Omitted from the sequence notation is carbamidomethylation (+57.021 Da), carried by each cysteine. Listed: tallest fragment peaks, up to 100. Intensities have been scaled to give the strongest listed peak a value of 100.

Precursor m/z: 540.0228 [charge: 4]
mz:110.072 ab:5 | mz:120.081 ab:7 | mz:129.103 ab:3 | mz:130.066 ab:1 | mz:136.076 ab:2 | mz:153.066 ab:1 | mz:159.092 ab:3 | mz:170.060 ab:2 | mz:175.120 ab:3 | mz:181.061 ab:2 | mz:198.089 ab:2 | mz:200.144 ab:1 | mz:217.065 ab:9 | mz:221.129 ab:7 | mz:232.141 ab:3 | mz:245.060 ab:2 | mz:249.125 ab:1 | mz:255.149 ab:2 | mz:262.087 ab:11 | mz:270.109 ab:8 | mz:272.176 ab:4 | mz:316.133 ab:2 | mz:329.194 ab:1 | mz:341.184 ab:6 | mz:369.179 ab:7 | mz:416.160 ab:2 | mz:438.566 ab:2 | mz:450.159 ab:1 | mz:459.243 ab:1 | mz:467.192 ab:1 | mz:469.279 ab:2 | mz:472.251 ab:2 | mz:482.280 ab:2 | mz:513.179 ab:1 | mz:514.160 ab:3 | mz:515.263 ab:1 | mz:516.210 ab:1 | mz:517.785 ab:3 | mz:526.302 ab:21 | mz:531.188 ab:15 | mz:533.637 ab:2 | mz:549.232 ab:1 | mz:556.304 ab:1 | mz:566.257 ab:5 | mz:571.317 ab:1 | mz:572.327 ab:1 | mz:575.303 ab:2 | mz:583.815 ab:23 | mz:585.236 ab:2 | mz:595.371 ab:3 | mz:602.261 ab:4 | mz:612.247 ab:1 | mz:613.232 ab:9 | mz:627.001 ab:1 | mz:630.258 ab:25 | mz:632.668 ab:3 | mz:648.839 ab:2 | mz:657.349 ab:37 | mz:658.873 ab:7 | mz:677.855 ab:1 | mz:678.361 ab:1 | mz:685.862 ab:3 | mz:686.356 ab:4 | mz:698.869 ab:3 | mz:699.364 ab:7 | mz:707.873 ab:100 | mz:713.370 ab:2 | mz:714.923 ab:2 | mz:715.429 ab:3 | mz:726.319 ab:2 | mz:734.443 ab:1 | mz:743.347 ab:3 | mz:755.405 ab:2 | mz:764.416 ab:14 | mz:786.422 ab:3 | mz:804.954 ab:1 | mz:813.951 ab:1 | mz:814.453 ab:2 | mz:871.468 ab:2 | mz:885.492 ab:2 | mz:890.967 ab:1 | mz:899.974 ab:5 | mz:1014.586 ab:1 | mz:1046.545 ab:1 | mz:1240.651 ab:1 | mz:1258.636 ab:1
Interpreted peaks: 110.072: Imm-H; 120.081: Imm-F; 159.092: Imm-W; 175.120: y1; 198.089: b2-64; 221.129: int. TF-28; 232.141: y2; 245.060: b2-17; 249.125: int. TF; 262.087: b2; 270.109: int. PGD; 369.179: int. PGDV; 416.160: b4; 438.566: y10^3; 467.192: b5-64; 469.279: y7^2; 472.251: y11^3; 513.179: b5-18; 514.160: b5-17; 517.785: y8-17^2; 526.302: y8^2; 531.188: b5; 566.257: b6-64; 575.303: y9-17^2; 583.815: y9^2; 595.371: y5; 602.261: a6; 612.247: b6-18; 613.232: b6-17; 630.258: b6; 632.668: y16^3; 648.839: y10-17^2; 657.349: y10^2; 698.869: y11-18^2; 699.364: y11-17^2; 707.873: y11^2; 726.319: b7-17; 734.443: y6-17; 743.347: b7; 755.405: y12-18^2; 764.416: y12^2; 813.951: y13^2; 814.453: y13^2+i; 871.468: y14^2; 890.967: y15-18^2; 899.974: y15^2
Candidate: M[+15.9949]NPGDVITFDNWRLLHGR
Conf.: confident, 99%
Mods: oxidation on M1; Calculated monoisotopic mass: 2156.0585 Da; Mass error: +1.6 ppm; From protein: Gamma-butyrobetaine dioxygenase (BBOX1, O75936); Location: 332-349; Organism: Homo sapiens; Stretches of unproven order: M1-N2, W12-R13, L14-H16

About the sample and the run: Source species: Homo sapiens. Digestion protease: trypsin. For these spectra the fragmentation method was HCD.